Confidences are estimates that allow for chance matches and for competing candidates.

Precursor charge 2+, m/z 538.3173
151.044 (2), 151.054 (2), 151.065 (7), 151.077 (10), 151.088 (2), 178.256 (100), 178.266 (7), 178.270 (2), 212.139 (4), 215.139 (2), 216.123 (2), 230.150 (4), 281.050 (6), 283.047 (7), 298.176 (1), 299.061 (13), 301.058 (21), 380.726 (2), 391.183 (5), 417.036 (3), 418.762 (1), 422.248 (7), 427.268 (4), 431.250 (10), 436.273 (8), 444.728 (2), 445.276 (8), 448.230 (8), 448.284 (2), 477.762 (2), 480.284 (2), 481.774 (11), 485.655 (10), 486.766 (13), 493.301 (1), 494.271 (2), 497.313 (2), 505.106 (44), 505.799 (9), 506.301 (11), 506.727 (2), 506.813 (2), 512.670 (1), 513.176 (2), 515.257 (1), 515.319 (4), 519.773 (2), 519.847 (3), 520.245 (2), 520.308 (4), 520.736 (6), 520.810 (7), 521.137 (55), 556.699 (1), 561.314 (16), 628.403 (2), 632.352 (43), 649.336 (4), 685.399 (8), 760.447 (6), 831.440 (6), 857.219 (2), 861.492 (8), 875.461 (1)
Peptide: ITTKAISRW, probability 0.99
Mods: none
Molecular formula: C49H82N14O13
Calculated monoisotopic mass: 1074.6186 Da
Precursor mass error: +1.4 ppm
Intensity explained: 25%
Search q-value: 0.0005
Source protein: T-complex protein 1 subunit gamma (CCT3, P49368)
Protein positions: 160-168
Measured neutral mass: 1074.620 Da
Order taken from the database: S7-R8
Marked peaks:
151.044 2 n/a
151.054 2 n/a
151.065 7 n/a
151.077 10 n/a
151.088 2 n/a
178.256 100 n/a
178.266 7 n/a
178.270 2 n/a
212.139 4 n/a
215.139 2 b2
216.123 2 n/a
230.150 4 n/a
281.050 6 n/a
283.047 7 n/a
298.176 1 b3-H2O
299.061 13 n/a
301.058 21 n/a
380.726 2 y6++
391.183 5 n/a
417.036 3 n/a
418.762 1 n/a
422.248 7 y7-H2O++
427.268 4 b8-H2O++
431.250 10 y7++
436.273 8 b8++
444.728 2 n/a
445.276 8 n/a
448.230 8 y3
448.284 2 n/a
477.762 2 n/a
480.284 2 n/a
481.774 11 y8++
485.655 10 n/a
486.766 13 n/a
493.301 1 n/a
494.271 2 n/a
497.313 2 b5-H2O
505.106 44 n/a
505.799 9 n/a
506.301 11 n/a
506.727 2 n/a
506.813 2 n/a
512.670 1 n/a
513.176 2 n/a
515.257 1 n/a
515.319 4 b5
519.773 2 n/a
519.847 3 n/a
520.245 2 n/a
520.308 4 n/a
520.736 6 n/a
520.810 7 n/a
521.137 55 n/a
556.699 1 n/a
561.314 16 y4
628.403 2 b6
632.352 43 y5
649.336 4 n/a
685.399 8 n/a
760.447 6 y6
831.440 6 n/a
857.219 2 n/a
861.492 8 y7
875.461 1 n/a

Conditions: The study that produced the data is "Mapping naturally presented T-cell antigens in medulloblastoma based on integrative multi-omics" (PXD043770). The analysed material came from Homo sapiens. Sample details: material: brain tumor tissue; clinical group: medulloblastoma; extract: HLA class I immunoprecipitation (W6/32). Prep note: protease digestion skipped. Instrument: Orbitrap Fusion Lumos; fragmentation: CID.